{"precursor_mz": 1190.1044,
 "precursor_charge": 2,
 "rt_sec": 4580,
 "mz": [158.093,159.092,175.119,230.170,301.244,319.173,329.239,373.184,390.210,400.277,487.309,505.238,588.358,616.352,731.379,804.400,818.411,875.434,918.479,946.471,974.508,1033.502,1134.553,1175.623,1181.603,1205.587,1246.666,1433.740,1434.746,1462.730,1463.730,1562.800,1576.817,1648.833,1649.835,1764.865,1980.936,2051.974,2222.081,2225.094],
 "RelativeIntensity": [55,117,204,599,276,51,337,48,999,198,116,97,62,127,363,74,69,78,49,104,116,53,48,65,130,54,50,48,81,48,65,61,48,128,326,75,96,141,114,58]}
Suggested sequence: [TMT6plex]-VASEDSGASTATVGLWIDAGSR (confidence 99%)
Mods: a TMT 6/10/11-plex tag on the N-terminus; Theoretical neutral mass: 2378.1917 Da; Mass error: +1.1 ppm; Explained intensity: 82%; Cleavages seen: 18 of 21; Taxon: Drosophila melanogaster; Measured neutral mass: 2378.194 Da; Residues whose order the peaks leave open: T12-V13, W16-I17, G20-S21
Fragment annotation: y1-NH3 = 158.093, Imm-W = 159.092, y1 = 175.119, cleaved tag = 230.170, a1 = 301.244, y3 = 319.173, b1 = 329.239, y4-NH3 = 373.184, y4 = 390.210, b2 = 400.277, b3 = 487.309, y5 = 505.238, a4 = 588.358, b4 = 616.352, b5 = 731.379, y7 = 804.400, b6 = 818.411, b7 = 875.434, a8 = 918.479, b8 = 946.471, y9 = 974.508, b9 = 1033.502, b10 = 1134.553, prec-NH3²⁺ = 1181.603, b11 = 1205.587, y14 = 1433.740, y14+i = 1434.746, b14 = 1462.730, b14+i = 1463.730, y17 = 1648.833

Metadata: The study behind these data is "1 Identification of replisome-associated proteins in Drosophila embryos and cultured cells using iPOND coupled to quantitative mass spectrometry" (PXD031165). The sample material stems from Drosophila melanogaster. The sample: extract: iPOND streptavidin pull-down of EdU-labelled nascent chromatin; multiplexed conditions: EdU pulse and thymidine chase replicates. Protease: trypsin. The fragmentation method was HCD.